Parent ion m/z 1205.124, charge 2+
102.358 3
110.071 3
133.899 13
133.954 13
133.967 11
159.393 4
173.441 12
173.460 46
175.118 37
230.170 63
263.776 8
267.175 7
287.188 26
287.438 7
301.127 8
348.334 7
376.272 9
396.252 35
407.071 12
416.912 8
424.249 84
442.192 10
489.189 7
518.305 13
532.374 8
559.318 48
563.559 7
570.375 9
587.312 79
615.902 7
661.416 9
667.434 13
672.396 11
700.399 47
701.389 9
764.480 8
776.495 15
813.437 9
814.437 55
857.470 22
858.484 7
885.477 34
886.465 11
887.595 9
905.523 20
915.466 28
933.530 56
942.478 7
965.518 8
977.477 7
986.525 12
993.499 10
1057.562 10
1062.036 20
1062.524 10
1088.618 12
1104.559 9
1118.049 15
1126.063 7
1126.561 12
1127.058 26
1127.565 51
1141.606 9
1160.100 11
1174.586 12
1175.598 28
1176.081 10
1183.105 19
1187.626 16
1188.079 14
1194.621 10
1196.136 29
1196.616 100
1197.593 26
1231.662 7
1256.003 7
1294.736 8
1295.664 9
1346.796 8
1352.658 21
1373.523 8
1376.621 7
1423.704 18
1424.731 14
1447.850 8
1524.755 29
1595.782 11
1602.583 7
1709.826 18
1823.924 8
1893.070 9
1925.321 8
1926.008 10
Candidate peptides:
* [+229.1629]-GHYLNATAGTC[+57.0215]EEMIK[+229.1629]R: uncertain
* [+229.1629]-GHYLNATAGTC[+57.0215]EEMLK[+229.1629]R: uncertain
Leucine and isoleucine cannot be told apart here.
Observed mass: 2408.233 Da
Annotation (best match):
p-NH3²⁺: 1196.616
b2: 424.249
b3: 587.312
intact tag: 230.170
b5: 814.437
a3: 559.318
b4: 700.399
y1: 175.118
a2: 396.252
b6: 885.477
p-H2O²⁺: 1196.136
y11: 1524.755
b1: 287.188
y16²⁺: 1062.036
y13: 1709.826
y10: 1423.704
y4: 776.495
b16²⁺: 1118.049
b7: 986.525
y12: 1595.782
a4: 672.396
b8: 1057.562
y7: 1194.621
y15²⁺: 993.499
y8: 1295.664
int. HY: 301.127
y2: 532.374
imm(H): 110.071

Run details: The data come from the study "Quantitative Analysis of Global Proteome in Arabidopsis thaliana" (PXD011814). This sample is of Arabidopsis thaliana origin. Peptides were produced with trypsin as the protease. Fragmentation by HCD; spectra measured on Q Exactive.